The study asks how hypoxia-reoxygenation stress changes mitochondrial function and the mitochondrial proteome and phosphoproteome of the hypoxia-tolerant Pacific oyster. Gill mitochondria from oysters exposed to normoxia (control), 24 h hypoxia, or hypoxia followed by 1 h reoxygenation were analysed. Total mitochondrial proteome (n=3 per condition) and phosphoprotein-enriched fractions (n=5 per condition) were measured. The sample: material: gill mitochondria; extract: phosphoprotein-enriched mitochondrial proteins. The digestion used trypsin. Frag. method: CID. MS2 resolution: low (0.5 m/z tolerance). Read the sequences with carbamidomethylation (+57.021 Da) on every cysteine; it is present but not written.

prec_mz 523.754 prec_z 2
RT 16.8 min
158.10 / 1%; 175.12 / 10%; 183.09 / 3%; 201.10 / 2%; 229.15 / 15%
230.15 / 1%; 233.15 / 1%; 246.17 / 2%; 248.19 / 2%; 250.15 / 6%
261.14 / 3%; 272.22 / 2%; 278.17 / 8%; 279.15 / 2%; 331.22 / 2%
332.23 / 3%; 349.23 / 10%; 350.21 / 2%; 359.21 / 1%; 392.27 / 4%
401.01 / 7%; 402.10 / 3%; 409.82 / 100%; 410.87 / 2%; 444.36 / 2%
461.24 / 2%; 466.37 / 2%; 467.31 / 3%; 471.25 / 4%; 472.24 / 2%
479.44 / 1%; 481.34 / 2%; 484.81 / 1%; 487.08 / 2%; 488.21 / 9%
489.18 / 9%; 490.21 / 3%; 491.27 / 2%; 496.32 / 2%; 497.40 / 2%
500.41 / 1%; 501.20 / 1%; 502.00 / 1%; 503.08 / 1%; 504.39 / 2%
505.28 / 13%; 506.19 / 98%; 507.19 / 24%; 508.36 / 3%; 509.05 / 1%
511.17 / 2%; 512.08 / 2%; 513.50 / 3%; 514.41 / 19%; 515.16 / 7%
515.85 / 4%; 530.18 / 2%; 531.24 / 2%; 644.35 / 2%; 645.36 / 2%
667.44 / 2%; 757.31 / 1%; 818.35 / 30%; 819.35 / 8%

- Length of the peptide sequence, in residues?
  9 residues in total.

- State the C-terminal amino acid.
  Lysine (K).

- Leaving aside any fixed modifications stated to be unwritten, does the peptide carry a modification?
  No modifications to list.

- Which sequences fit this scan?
  1. LDPNTEETK	0.95

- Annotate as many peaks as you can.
  506.19 [y4] | 818.35 [y7 +PNT] | 409.82 [y7^2] | 467.31 [y8^2 +D] | 229.15 [b2 +LD] | 488.21 [y4-H2O] | 507.19 [y4 isotope] | 819.35 [y7 isotope]

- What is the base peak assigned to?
  The peak at m/z 409.82 belongs to y7^2, i.e. the last 7 residues (PNTEETK), charge 2+.